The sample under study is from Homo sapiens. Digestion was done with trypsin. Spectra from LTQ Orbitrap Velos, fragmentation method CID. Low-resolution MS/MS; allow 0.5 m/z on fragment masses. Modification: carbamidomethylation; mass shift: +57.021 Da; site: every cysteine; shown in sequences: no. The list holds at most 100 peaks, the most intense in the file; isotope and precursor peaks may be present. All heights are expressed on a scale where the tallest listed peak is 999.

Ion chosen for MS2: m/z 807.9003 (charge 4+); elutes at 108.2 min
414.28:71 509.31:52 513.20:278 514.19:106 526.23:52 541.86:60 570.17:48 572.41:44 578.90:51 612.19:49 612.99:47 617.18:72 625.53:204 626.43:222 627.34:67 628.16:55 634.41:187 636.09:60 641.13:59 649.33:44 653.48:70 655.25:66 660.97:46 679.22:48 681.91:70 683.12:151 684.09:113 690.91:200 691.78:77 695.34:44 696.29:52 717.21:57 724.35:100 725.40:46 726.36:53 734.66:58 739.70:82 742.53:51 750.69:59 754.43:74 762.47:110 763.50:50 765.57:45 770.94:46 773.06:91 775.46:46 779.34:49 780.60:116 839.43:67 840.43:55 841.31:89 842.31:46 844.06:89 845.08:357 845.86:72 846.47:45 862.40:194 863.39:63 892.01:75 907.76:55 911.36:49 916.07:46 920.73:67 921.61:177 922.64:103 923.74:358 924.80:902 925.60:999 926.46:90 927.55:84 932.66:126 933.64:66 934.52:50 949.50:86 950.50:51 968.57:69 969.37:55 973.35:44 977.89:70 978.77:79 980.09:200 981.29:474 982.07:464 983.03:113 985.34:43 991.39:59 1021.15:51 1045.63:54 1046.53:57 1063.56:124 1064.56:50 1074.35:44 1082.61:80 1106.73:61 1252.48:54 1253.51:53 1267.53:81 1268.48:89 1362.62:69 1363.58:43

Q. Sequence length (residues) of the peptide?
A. Peptide length = 27 residues.

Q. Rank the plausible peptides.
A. IYHPNVDENGQICLPIISSENWK[Label:13C(6)15N(2)]PCTK[Label:13C(6)15N(2)]
Confidence: almost certain

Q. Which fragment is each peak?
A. y4 = 513.20, y5 = 649.33, y7 = 949.50, y10 = 1252.48, y14^2 = 845.08, y15^2 = 924.80, y16^2 = 981.29, y17^2 = 1045.63, b3 = 414.28, b6 = 724.35, b7 = 839.43, b8 = 968.57, b9 = 1082.61, b11 = 1267.53, b11^2 = 634.41, b12^2 = 690.91, b16^2 = 932.66, b16-H2O^2 = 923.74, b17-H2O^2 = 980.09, b5 or b11-H2O^2 = 625.53, y4 isotope = 514.19, b6 isotope = 725.40, y10 isotope = 1253.51

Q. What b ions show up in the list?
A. b3, b6, b7, b8, b9, b11, b12 and b16.

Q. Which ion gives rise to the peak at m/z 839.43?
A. The peak at m/z 839.43 is b7: the first 7 residues (IYHPNVD), charge 1+.

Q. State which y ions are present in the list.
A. y4, y5, y7, y10, y14, y15, y16 and y17.

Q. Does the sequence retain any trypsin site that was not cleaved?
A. No, none.